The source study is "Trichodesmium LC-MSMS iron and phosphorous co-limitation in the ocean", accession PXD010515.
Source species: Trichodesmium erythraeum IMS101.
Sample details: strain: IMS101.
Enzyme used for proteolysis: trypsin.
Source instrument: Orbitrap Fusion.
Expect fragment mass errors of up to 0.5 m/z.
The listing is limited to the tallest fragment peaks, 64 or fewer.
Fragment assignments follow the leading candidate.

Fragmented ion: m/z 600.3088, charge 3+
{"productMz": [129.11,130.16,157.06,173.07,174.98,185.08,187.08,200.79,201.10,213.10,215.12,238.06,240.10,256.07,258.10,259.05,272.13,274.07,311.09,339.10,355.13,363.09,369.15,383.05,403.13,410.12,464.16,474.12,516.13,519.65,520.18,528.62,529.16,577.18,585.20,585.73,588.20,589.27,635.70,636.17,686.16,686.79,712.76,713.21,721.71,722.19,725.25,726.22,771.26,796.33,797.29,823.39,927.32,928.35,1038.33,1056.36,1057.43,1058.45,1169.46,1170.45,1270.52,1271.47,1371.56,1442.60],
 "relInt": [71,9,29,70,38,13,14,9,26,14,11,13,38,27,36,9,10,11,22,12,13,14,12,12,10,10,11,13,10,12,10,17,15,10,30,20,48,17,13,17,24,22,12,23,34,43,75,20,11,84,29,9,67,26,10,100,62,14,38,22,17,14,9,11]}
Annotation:
m/z 174.98: y1
m/z 403.13: y3
m/z 474.12: y4
m/z 588.20: y5
m/z 725.25: y6
m/z 796.33: y7
m/z 927.32: y8
m/z 464.16: y8++
m/z 1056.36: y9
m/z 528.62: y9++
m/z 1169.46: y10
m/z 585.20: y10++
m/z 1270.52: y11
m/z 636.17: y11++
m/z 1371.56: y12
m/z 686.16: y12++
m/z 1442.60: y13
m/z 722.19: y13++
m/z 771.26: y14++
m/z 157.06: b2
m/z 258.10: b3
m/z 529.16: b6
m/z 272.13: y2-H2O
m/z 1038.33: y9-H2O
m/z 519.65: y9-H2O++
m/z 712.76: y13-H2O++
m/z 240.10: b3-H2O
m/z 339.10: b4-H2O
m/z 410.12: b5-H2O
m/z 129.11: a2
m/z 363.09: y6++ or b8-H2O++
m/z 589.27: y5 isotope
m/z 726.22: y6 isotope
m/z 797.29: y7 isotope
m/z 928.35: y8 isotope
m/z 1057.43: y9 isotope
m/z 1170.45: y10 isotope
m/z 1271.47: y11 isotope
Best hit: GVTVATTIEMAHNAIDR
Match probability: 99%
Modifications: none
Precursor mass error: +0.1 ppm
Matched intensity: 71%
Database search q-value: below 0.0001
Neutral mass: 1797.905 Da